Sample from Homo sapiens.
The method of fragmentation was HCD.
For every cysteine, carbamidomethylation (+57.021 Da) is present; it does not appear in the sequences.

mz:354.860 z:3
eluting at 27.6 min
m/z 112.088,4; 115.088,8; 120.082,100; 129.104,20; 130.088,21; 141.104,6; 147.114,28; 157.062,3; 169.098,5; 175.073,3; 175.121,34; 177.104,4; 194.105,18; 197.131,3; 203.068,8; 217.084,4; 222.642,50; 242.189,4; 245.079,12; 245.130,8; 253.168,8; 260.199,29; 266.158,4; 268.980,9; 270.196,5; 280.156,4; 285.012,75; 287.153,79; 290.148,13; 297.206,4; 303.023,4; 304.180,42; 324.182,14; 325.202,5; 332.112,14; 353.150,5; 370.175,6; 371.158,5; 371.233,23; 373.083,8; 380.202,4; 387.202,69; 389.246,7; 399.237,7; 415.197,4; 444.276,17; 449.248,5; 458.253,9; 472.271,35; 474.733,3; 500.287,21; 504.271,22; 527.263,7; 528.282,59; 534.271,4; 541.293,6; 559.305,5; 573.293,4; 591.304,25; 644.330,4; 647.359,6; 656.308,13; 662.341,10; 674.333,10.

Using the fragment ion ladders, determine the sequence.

Charge 3+ and m/z 354.860 put the neutral mass of the precursor at 1061.558 Da.

y-ion series, C-terminus onward, starting at 19.018 (water plus a proton):
y1 147.114: +128.096 = K
y2 260.199: +113.085 = L/I
y3 389.246: +129.047 = E
y4 504.271: +115.025 = D
y5 591.304: +87.033 = S
y6 662.341: +71.037 = A
MH+ exceeds the last y ion by 400.22, corresponding to a gap, left open

Here is the b series, read from the N-terminus and starting from a proton (1.007):
b2 304.180: +303.173 = a gap that fits F + R (order open)
b4 472.271: +168.091 = a gap that fits A + P (order open)
b5 559.305: +87.034 = S
b6 674.333: +115.028 = D
From the final b ion to the whole peptide (MH+ minus water): 370.22 = a gap, left open

From b 304.180, y 662.341 and the neutral mass: 97.05 = P

Putting the steps together: {303.173}PASDELK. This is not a full sequence. Leu and Ile weigh the same, so both are written L.

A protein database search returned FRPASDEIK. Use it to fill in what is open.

Gap 303.173 -> FR (303.170)
Total: 1061.551 Da calculated, 1061.558 Da from the precursor.

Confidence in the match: 99%
Explained peaks: imm. R-NH3 112.09 | imm. F 120.08 | y1-H2O 129.10 | y1-NH3 130.09 | int. PA-CO 141.10 | y1 147.11 | int. PA 169.10 | int. SD-CO 175.07 | int. SD 203.07 | int. DE-CO 217.08 | y2-H2O 242.19 | int. DE 245.08 | y2 260.20 | b5++ 280.16 | b2-NH3 287.15 | b2 304.18 | int. RPA 325.20 | int. SDE 332.11 | int. PASD 371.16 | y3-H2O 371.23 | y7++ 380.20 | y3 389.25 | a4 444.28 | y8-H2O++ 449.25 | y8++ 458.25 | b4 472.27 | y4 504.27 | b5-H2O 541.29 | b5 559.31 | y5-H2O 573.29 | y5 591.30 | y6-H2O 644.33 | y6 662.34 | b6 674.33